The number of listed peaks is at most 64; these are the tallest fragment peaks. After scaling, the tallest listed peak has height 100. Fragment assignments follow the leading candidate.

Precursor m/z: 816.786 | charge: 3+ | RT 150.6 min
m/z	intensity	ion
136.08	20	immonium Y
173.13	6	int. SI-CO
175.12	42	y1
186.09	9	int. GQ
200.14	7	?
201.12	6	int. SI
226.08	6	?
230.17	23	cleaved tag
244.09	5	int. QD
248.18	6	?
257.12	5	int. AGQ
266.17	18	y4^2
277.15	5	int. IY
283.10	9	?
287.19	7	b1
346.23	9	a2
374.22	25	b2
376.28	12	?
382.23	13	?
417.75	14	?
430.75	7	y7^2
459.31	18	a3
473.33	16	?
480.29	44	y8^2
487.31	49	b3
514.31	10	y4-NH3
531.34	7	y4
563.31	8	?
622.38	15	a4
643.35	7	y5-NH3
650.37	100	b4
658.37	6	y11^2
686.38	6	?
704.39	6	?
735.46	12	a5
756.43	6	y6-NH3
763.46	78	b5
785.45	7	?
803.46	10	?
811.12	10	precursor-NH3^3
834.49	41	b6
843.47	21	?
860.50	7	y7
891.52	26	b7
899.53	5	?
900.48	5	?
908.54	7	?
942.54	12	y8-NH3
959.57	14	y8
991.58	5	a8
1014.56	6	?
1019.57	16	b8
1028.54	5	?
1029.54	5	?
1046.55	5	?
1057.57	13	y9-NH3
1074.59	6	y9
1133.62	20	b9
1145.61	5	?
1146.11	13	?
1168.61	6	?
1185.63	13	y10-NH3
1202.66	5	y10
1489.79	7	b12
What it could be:
* [+229.1629]-GSIYLAGQNIQDVSLESLRR (high, 99%)
Elemental formula: C103[13C]4H179N30[15N]O34
Share of listed intensity explained: 78%
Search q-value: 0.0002
Protein match: Iron-sulfur clusters transporter ABCB7, mitochondrial (ABCB7, O75027)
Order taken from the database: S14-E16, S17-R19

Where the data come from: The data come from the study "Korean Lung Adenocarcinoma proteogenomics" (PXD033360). The sample comes from Homo sapiens. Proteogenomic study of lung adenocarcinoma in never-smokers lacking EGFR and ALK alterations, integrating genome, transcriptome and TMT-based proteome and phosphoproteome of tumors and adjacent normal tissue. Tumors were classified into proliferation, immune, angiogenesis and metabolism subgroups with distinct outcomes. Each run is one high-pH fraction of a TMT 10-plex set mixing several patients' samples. The sample: material: lung tissue; clinical group: never-smoker lung adenocarcinoma without EGFR or ALK alteration; extract: tryptic peptides, high-pH reversed-phase fraction, global proteome; fraction: 3. The peptides come from proteins digested with trypsin. Precursors were fragmented using HCD; instrument: Q Exactive.